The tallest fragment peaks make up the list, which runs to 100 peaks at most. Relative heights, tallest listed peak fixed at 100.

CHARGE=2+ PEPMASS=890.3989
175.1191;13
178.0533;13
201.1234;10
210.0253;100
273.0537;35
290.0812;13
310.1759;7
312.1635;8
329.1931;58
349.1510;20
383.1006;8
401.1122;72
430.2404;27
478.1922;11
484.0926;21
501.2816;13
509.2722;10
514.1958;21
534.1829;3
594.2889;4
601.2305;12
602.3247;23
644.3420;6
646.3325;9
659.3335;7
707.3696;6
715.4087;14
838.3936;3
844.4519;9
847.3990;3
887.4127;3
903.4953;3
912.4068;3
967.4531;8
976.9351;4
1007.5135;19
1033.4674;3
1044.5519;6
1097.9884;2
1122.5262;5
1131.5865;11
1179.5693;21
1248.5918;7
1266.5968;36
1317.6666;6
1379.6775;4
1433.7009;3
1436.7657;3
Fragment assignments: y1 (175.1191) | internal-IS (201.1234) | b2 (273.0537) | y3-NH3 (312.1635) | y3 (329.1931) | b3-H2O (383.1006) | b3 (401.1122) | y4 (430.2404) | y5 (501.2816) | b4 (514.1958) | b5 (601.2305) | y6 (602.3247) | y7 (715.4087) | y8 (844.4519) | y9 (1007.5135) | y11 (1179.5693) | y12-H2O (1248.5918) | y12 (1266.5968) | y13 (1379.6775)
Candidate peptides:
1. C[Pyro-carbamidomethyl]EQISGDYELTATPGR | fair
Precursor neutral mass: 1778.783 Da

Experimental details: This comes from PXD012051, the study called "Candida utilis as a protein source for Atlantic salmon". Sample from Salmo salar. Sample details: material: blood plasma. Digestion protease: trypsin. What were the spectra measured on? Q Exactive.